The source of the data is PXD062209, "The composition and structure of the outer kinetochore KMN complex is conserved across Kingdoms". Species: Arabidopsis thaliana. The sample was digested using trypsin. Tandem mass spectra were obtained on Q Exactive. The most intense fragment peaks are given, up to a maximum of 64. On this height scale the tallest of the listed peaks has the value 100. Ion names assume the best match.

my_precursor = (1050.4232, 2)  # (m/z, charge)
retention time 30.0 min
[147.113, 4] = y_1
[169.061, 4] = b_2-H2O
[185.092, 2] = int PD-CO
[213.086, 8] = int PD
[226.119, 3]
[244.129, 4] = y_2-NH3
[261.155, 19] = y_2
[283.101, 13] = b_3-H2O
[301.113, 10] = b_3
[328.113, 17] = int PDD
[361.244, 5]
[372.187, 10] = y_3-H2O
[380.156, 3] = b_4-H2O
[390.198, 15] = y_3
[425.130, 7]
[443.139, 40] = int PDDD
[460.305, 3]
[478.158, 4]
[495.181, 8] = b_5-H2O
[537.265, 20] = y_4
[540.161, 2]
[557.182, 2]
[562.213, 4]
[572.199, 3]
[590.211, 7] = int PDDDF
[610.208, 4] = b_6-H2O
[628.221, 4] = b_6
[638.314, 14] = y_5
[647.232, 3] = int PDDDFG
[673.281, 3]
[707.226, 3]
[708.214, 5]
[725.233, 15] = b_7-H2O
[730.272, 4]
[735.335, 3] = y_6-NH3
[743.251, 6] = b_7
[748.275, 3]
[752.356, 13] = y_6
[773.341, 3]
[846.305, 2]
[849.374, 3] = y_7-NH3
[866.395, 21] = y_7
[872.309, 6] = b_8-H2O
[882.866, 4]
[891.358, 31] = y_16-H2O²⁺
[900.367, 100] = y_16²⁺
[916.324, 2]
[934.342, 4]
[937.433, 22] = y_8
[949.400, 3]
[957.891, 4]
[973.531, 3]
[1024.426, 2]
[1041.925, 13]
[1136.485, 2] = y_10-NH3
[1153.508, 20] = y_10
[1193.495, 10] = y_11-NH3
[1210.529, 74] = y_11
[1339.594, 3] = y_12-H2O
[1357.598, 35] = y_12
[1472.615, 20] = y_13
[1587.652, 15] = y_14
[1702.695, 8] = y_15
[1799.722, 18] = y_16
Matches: {"EGNPDDDFGTDANNTFENK": "99%"}
Mods: none
Precursor neutral mass: 2098.832 Da
Order taken from the database: E1-N3, T10-D11